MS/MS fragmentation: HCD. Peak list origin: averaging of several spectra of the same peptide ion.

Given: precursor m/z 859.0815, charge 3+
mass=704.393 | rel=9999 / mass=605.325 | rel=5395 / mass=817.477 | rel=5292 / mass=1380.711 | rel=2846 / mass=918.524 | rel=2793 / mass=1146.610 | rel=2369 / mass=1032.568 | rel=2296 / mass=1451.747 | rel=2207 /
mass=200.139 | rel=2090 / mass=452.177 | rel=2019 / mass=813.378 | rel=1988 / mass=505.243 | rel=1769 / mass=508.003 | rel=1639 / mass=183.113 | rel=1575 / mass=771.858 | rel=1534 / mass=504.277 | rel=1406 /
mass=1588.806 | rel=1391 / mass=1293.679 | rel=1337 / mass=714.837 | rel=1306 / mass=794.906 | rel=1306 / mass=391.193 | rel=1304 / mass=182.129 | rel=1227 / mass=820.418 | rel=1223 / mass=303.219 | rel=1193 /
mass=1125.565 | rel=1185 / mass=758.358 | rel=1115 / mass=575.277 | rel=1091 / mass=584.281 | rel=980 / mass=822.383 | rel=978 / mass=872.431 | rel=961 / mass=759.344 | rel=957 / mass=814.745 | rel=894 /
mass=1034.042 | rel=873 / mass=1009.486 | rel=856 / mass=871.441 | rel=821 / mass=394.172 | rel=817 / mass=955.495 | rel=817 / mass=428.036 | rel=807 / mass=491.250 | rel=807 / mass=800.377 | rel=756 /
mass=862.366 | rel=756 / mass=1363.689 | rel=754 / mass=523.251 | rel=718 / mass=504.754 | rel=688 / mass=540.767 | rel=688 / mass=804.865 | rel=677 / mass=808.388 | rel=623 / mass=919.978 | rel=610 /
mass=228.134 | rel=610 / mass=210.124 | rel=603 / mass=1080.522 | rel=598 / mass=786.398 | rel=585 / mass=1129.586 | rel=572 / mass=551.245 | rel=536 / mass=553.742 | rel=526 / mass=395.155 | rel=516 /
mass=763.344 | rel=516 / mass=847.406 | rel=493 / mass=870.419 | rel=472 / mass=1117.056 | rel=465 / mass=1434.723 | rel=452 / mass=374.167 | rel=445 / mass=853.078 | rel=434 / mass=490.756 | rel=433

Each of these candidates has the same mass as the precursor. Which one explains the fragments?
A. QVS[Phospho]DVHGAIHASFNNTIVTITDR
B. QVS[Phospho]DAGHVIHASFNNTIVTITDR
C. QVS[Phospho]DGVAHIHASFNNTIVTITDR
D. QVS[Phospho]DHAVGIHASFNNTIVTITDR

C, which is QVS[Phospho]DGVAHIHASFNNTIVTITDR.

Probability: 99%
Ion assignments:
- 200.14: a2
- 210.12: b2-H2O
- 228.13: b2
- 374.17: y3-NH3
- 391.19: y3
- 504.28: y4
- 553.74: b10-H2O++
- 605.33: y5
- 704.39: y6
- 786.40: y14-NH3++
- 794.91: y14++
- 817.48: y7
- 853.08: p-H2O+++
- 918.52: y8
- 919.98: y16++
- 955.50: y17++
- 1032.57: y9
- 1125.57: y21-H3PO4++
- 1129.59: y10-NH3
- 1146.61: y10
- 1293.68: y11
- 1363.69: y12-NH3
- 1380.71: y12
- 1434.72: y13-NH3
- 1451.75: y13
- 1588.81: y14